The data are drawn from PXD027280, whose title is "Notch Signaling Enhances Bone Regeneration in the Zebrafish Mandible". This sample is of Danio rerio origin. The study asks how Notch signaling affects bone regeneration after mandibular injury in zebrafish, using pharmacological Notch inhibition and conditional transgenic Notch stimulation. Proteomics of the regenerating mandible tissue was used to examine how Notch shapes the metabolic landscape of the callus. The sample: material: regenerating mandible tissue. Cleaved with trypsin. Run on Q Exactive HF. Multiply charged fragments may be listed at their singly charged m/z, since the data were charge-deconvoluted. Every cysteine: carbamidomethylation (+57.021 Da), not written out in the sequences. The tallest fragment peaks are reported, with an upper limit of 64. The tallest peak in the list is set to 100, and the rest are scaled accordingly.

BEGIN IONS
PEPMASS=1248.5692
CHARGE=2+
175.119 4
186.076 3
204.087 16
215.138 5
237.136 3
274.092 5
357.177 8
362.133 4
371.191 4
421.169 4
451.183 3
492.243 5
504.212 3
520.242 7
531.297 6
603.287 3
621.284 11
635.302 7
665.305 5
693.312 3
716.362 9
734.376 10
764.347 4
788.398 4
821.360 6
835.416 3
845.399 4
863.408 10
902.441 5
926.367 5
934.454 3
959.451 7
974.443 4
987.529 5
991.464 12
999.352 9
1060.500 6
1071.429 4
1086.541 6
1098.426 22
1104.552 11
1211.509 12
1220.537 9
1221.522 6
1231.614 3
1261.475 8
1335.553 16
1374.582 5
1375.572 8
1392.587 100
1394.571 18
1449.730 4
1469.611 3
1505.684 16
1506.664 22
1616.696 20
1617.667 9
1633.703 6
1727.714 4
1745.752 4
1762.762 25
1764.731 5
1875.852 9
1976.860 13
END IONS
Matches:
#1 AVADYTLEQIGDCTGNQEHVYL - almost certain
Mods: only the fixed ones; Formula: C107H162N28O39S; Calculated monoisotopic mass: 2495.1275 Da; Precursor error: -1.5 ppm; Bond coverage: 14 of 21; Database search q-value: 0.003; Protein match: Apolipoprotein Bb, tandem duplicate 1 isoform X1 (apobb.1, A0A8M2B7H0); Protein's organism: Danio rerio; Observed mass: 2495.124 Da; Peptide ends: one end was not made by the enzyme
Assignments:
  1392.587 y12
  1762.762 y15
  1616.696 y14-NH3
  1505.684 y13
  1335.553 y11
  991.464 b9
  1104.552 b10
  621.284 b6
  734.376 b7
  863.408 b8
  1875.852 y16
  1220.537 y10
  716.362 b7-H2O
  357.177 b4
  1375.572 y12-NH3
  520.242 b5
  959.451 y8
  1633.703 y14
  531.297 y4
  1060.500 y9
  1086.541 b10-H2O
  215.138 int. TL
  492.243 a5
  1374.582 y12-H2O
  902.441 y7
  1745.752 y15-NH3
  845.399 b8-H2O
  371.191 int. LEQ
  974.443 b9-NH3
  788.398 y6
  835.416 a8
  451.183 int. ADYT
  603.287 b6-H2O
  237.136 int. HV